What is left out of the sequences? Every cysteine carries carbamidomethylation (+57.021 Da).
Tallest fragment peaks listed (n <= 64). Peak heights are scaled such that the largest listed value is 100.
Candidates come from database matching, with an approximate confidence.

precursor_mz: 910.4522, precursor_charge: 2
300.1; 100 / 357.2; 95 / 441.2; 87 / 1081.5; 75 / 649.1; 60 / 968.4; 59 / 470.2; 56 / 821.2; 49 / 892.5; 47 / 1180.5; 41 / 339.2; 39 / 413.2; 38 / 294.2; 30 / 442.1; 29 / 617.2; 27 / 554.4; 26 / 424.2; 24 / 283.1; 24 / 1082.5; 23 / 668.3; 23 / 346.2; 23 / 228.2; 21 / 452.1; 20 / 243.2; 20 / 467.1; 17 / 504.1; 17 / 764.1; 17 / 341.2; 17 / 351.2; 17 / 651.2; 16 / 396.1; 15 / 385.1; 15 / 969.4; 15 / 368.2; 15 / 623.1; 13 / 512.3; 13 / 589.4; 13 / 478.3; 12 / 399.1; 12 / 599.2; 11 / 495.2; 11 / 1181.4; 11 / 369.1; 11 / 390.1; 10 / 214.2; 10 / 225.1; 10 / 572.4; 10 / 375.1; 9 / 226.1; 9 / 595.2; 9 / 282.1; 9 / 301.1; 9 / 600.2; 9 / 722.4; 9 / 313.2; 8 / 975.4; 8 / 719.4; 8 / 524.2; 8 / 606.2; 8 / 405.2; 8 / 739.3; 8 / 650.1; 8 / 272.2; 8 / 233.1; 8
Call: GNQIVGAVLFGDSSEGNR
P(correct): 0.99
PTMs: none; Formula: C76H122N24O28; Theoretical neutral mass: 1818.8860 Da; Error: +2.1 ppm; Matched intensity: 40%; Bond coverage: 9 of 17; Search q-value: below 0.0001; Protein: Nitrite reductase [NAD(P)H] (nasD, P42435); Position in protein: 359-376; Neutral mass: 1818.890 Da
Assigned peaks:
- 346.2: y3
- 649.1: y6
- 821.2: y8
- 968.4: y9
- 1081.5: y10
- 1180.5: y11
- 300.1: b3
- 413.2: b4
- 512.3: b5
- 739.3: b8
- 282.1: b3-H2O
- 283.1: b3-NH3
- 396.1: b4-NH3
- 495.2: b5-NH3
- 722.4: b8-NH3
- 650.1: y6 13C
- 969.4: y9 13C
- 1082.5: y10 13C
- 1181.4: y11 13C

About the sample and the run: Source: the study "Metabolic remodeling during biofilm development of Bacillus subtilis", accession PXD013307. Sample source (organism): Bacillus subtilis subsp. subtilis NCIB 3610 = ATCC 6051 = DSM 10. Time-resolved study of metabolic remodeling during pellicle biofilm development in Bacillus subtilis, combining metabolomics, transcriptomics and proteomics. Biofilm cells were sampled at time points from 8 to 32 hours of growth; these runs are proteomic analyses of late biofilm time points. For digestion, trypsin was used. Fragmentation: HCD. Low-resolution MS/MS; allow 0.5 m/z on fragment masses.